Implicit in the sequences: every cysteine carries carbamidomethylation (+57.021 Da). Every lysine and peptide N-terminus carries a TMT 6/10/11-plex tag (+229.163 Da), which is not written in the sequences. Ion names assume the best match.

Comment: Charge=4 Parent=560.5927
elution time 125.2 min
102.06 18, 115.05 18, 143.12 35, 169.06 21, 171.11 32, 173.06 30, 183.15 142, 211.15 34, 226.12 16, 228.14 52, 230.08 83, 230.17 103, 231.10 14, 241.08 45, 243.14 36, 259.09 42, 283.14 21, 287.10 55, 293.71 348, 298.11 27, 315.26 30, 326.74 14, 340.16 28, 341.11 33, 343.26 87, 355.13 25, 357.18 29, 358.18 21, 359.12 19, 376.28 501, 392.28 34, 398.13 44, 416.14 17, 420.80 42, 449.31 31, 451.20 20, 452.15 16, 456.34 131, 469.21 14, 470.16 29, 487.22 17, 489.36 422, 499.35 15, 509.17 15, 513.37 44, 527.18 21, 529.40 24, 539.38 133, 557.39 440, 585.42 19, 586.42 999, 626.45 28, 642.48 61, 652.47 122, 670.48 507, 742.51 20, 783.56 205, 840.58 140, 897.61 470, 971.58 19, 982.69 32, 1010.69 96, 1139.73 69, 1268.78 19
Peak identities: 102.06 [immonium E], 115.05 [int. GG], 143.12 [int. LG-CO], 171.11 [int. LG], 173.06 [int. GD], 183.15 [int. PL-CO], 211.15 [int. PL], 228.14 [int. LGG], 230.08 [int. GGD], 230.17 [intact tag], 231.10 [int. EE-CO], 241.08 [int. EE-H2O], 243.14 [int. LE], 259.09 [int. EE], 287.10 [int. GGDG], 293.71 [y3 2+], 315.26 [a1], 343.26 [b1], 357.18 [int. GGLE], 359.12 [int. EGGD], 376.28 [y1], 456.34 [b2], 489.36 [y2], 529.40 [a3], 539.38 [b3-H2O], 557.39 [b3], 586.42 [y3], 642.48 [a4], 652.47 [b4-H2O], 670.48 [b4], 742.51 [y5], 783.56 [b5], 840.58 [b6], 897.61 [b7], 971.58 [y8], 982.69 [a8], 1010.69 [b8], 1139.73 [b9], 1268.78 [b10]
Peptide: LLTILGGLEEGGDGVPLK
Confidence: confident, 99%
Formula: C96[13C]8H177N21[15N]2O30 | Theoretical neutral mass: 2238.3241 Da | Intensity explained: 90% | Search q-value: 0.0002 | Protein match: 4Fe-4S ferredoxin-type domain-containing protein (Dhaf_3083, B8G045) | Organism: Desulfitobacterium hafniense | Residues whose order the peaks leave open: G11-D13, G14-V15

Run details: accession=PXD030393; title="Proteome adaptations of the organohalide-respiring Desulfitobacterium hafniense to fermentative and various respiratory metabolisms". Sampled organism(s): Desulfitobacterium hafniense DCB-2. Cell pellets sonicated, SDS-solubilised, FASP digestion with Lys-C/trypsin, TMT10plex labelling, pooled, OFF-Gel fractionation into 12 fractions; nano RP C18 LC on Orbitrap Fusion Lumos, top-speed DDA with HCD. The enzyme used for digestion was trypsin. Fragment spectra were generated by HCD and measured on Orbitrap Fusion Lumos.